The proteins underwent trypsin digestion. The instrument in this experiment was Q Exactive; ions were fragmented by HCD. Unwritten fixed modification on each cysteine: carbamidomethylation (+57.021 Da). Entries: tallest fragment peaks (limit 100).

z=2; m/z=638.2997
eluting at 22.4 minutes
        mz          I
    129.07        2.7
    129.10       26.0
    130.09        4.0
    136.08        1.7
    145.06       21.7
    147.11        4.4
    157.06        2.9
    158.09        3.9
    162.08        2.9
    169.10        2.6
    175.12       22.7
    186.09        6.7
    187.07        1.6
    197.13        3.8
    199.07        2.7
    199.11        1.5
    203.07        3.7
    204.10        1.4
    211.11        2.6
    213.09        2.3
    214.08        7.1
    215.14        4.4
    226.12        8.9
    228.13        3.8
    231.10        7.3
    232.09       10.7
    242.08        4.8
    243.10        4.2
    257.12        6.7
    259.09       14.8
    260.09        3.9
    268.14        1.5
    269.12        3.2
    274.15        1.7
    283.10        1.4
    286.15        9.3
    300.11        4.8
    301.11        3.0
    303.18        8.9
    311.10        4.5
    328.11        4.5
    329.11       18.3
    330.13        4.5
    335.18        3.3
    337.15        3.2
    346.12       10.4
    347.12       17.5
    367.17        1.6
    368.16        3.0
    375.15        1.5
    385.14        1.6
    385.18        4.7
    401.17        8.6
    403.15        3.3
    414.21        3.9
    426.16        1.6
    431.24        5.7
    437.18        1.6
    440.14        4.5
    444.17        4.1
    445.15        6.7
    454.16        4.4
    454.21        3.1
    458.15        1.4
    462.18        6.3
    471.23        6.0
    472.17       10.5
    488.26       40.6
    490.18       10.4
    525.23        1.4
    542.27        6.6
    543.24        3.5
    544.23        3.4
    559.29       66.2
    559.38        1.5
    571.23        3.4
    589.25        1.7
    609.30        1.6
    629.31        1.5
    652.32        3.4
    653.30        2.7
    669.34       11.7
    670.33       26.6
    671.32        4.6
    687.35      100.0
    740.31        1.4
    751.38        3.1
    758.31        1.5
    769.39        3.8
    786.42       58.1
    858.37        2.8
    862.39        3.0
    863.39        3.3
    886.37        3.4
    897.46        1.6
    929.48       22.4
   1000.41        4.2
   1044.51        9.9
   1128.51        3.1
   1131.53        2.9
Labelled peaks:
- int AG, 129.07
- b2, 145.06
- y1-NH3, 158.09
- y1, 175.12
- int GQ, 186.09
- int SD, 203.07
- a3, 204.10
- b3-H2O, 214.08
- int VQ, 228.13
- int DE(me)-CO, 231.10
- b3, 232.09
- int GSD-H2O, 242.08
- int QQ, 257.12
- int DE(me), 259.09
- int GSD, 260.09
- y2-NH3, 286.15
- y2, 303.18
- int SDE(me)-H2O, 328.11
- b4-H2O, 329.11
- int SDE(me), 346.12
- b4, 347.12
- int QAGQ, 385.18
- int GSDE(me), 403.15
- y3-NH3, 414.21
- y3, 431.24
- a5, 462.18
- y4-NH3, 471.23
- b5-H2O, 472.17
- y4, 488.26
- b5, 490.18
- y5-NH3, 542.27
- y5, 559.29
- b6-H2O, 571.23
- b6, 589.25
- y6-NH3, 670.33
- y6, 687.35
- y7-NH3, 769.39
- y7, 786.42
- y8, 929.48
- y9, 1044.51
- y10, 1131.53
Candidate sequences:
  SGSDE(me)VQAGQQR (prob. 90%)
Mods: methylation on E5
Share of listed intensity explained: 73%
Cleavages seen: 10 of 11
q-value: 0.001